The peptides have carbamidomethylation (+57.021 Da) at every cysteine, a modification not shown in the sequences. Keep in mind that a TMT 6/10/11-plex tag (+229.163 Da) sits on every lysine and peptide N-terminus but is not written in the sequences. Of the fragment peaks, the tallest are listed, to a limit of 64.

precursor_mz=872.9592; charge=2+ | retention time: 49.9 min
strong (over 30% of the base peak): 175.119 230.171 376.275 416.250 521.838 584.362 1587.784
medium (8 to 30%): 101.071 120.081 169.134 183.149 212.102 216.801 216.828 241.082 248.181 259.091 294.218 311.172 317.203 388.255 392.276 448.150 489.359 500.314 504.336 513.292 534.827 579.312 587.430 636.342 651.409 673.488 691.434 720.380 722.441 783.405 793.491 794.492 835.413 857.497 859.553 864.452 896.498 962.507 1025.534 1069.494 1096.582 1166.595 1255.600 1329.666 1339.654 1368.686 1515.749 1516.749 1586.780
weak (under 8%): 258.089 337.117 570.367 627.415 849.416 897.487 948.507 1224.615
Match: WYGFLEAQQAFR, 0.99
PTMs: only the fixed ones
Error: +5.9 ppm
Matched intensity: 39%
Bonds covered: 9 of 11
Observed mass: 1743.904 Da
Ions assigned: 101.071: Imm-Q | 120.081: Imm-F | 175.119: y1 | 230.171: intact tag | 388.255: a1 | 416.250: b1 | 579.312: b2 | 636.342: b3 | 720.380: y6 | 783.405: b4 | 849.416: y7 | 864.452: prec-NH3++ | 896.498: b5 | 962.507: y8 | 1025.534: b6 | 1096.582: b7 | 1166.595: y10 | 1224.615: b8 | 1329.666: y11

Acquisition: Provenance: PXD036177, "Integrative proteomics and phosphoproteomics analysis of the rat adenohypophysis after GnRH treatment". The specimen is from Rattus norvegicus. The sample: material: adenohypophysis; multiplexed conditions: negative control and GnRH (gonadorelin) treated. The digestion used trypsin. MS instrument: Q Exactive HF | fragmentation: HCD.